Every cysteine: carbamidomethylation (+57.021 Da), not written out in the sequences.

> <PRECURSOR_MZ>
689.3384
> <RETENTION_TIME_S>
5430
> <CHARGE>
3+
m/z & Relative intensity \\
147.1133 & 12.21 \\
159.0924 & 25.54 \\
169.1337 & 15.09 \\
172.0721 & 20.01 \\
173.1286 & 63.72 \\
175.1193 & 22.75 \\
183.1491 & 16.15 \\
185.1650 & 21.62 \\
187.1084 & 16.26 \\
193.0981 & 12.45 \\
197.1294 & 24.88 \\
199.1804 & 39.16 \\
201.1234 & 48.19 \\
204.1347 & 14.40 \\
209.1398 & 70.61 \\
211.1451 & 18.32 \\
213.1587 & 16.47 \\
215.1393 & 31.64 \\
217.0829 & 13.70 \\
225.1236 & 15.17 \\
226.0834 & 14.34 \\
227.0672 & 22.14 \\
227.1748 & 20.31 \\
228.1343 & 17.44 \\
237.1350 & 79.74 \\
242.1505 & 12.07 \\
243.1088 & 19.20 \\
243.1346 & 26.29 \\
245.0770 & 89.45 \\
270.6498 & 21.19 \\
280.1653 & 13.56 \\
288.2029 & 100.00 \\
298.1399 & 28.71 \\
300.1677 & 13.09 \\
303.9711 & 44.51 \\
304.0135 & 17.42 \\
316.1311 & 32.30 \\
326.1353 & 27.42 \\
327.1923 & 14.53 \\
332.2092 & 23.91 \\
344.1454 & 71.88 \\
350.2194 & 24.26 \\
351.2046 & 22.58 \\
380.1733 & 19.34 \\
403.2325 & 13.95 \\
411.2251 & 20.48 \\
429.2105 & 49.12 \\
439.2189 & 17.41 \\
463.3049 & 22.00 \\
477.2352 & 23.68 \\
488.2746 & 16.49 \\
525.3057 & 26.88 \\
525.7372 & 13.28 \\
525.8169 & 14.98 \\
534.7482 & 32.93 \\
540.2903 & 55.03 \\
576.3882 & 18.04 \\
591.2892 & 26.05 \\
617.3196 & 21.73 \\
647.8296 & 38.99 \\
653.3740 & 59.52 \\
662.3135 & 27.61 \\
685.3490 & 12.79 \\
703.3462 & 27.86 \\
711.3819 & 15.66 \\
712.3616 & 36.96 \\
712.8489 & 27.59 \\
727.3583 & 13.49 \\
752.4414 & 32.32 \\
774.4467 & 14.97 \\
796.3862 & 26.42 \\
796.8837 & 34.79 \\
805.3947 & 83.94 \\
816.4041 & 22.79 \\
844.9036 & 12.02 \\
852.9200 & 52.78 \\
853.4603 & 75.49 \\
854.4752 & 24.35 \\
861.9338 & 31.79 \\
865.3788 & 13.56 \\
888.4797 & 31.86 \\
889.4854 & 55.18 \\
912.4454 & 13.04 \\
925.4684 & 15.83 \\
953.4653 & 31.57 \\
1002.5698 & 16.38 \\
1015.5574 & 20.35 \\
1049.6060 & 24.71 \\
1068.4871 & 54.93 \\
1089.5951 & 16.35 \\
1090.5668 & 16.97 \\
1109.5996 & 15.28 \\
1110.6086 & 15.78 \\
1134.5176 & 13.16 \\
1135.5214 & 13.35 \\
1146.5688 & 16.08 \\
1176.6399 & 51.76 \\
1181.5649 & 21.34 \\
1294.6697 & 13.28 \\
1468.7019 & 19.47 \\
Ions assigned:
147.1133	y1
204.1347	y2
351.2046	y3
816.4041	y7
953.4653	y8
477.2352	y8++
1068.4871	y9
534.7482	y9++
1181.5649	y10
591.2892	y10++
1294.6697	y11
647.8296	y11++
712.3616	y12++
805.3947	y13++
861.9338	y14++
245.0770	b2
344.1454	b3
187.1084	y2-NH3
727.3583	y6-H2O
525.7372	y9-H2O++
703.3462	y12-H2O++
796.3862	y13-H2O++
796.8837	y13-NH3++
852.9200	y14-H2O++
227.0672	b2-H2O
326.1353	b3-H2O
439.2189	b4-H2O
217.0829	a2
159.0924	imm. W
Potential peptides:
* EDVIWELLN[Deamidated]HAQEHFGK 99%
Modifications: deamidation on N9
Chemical formula: C94H136N24O29
Calculated monoisotopic mass: 2064.9905 Da
Precursor error: +1.4 ppm
Cleavages seen: 12 of 16
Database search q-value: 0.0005
Organism: Bos taurus
Observed mass: 2064.993 Da
Order taken from the database: E1-D2, A11-H14

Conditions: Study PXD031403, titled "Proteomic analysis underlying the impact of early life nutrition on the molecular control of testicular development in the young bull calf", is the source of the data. organism=Bos taurus. Sample details: material: testes parenchyma. Digested with trypsin. MS instrument: Q Exactive | fragmentation: HCD.